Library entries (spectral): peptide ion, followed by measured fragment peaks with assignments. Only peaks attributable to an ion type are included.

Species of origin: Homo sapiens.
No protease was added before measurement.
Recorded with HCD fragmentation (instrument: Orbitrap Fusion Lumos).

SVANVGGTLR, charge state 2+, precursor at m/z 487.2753
x=159.113 y=71.97 a(2)
x=175.119 y=6.07 y(1)
x=186.087 y=10.40 int AN
x=186.124 y=6.26 int NV-CO
x=187.108 y=31.37 b(2)
x=187.144 y=3.59 int TL-CO
x=214.118 y=2.47 int NV
x=215.139 y=3.86 int TL
x=240.134 y=4.41 b(3)-H2O
x=258.145 y=8.86 b(3)
x=285.156 y=3.10 int VAN
x=354.177 y=2.27 b(4)-H2O
x=355.160 y=5.99 b(4)-NH3
x=372.188 y=8.29 b(4)
x=428.263 y=2.69 y(4)-H2O
x=443.261 y=2.65 a(5)
x=446.271 y=10.66 y(4)
x=454.229 y=3.58 b(5)-NH3
x=471.256 y=5.03 b(5)
x=503.294 y=85.16 y(5)
x=602.362 y=27.81 y(6)
x=699.379 y=2.92 y(7)-NH3
x=716.405 y=37.67 y(7)
x=770.415 y=12.14 y(8)-NH3
x=787.442 y=100.00 y(8)
Probability: 99%

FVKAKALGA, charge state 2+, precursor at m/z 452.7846
x=120.081 y=52.00 imm. F
x=147.076 y=15.92 y(2)
x=157.134 y=3.28 int AL-CO
x=171.113 y=2.92 int LG
x=185.128 y=4.12 int AL
x=200.140 y=5.43 int KA
x=219.149 y=90.28 a(2)
x=228.171 y=2.53 int VK
x=247.144 y=14.88 b(2)
x=260.160 y=2.81 y(3)
x=313.224 y=3.03 int KAL
x=321.203 y=16.93 y(7)-NH3++
x=328.234 y=5.24 int KAK
x=329.716 y=27.44 y(7)++
x=379.250 y=14.47 y(8)++
x=384.262 y=7.68 int AKAL
x=399.270 y=5.83 int KAKA
x=446.277 y=5.73 b(4)
x=459.292 y=7.84 y(5)
x=530.330 y=35.40 y(6)
x=645.410 y=4.76 b(6)
x=658.425 y=100.00 y(7)
x=757.492 y=11.27 y(8)
Probability: 99%

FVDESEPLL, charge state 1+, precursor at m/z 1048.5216
x=120.081 y=38.75 imm. F
x=219.149 y=44.36 a(2)
x=245.186 y=35.40 y(2)
x=247.144 y=26.44 b(2)
x=314.098 y=40.36 int DES-H2O
x=314.134 y=10.44 int SEP
x=332.108 y=23.27 int DES
x=342.239 y=100.00 y(3)
x=344.145 y=16.09 int VDE
x=362.171 y=47.39 b(3)
x=463.219 y=12.96 a(4)
x=471.280 y=4.71 y(4)
x=473.203 y=5.19 b(4)-H2O
x=491.213 y=18.64 b(4)
x=560.234 y=18.09 b(5)-H2O
x=578.244 y=9.42 b(5)
x=689.279 y=8.76 b(6)-H2O
x=707.288 y=6.85 b(6)
Probability: 99%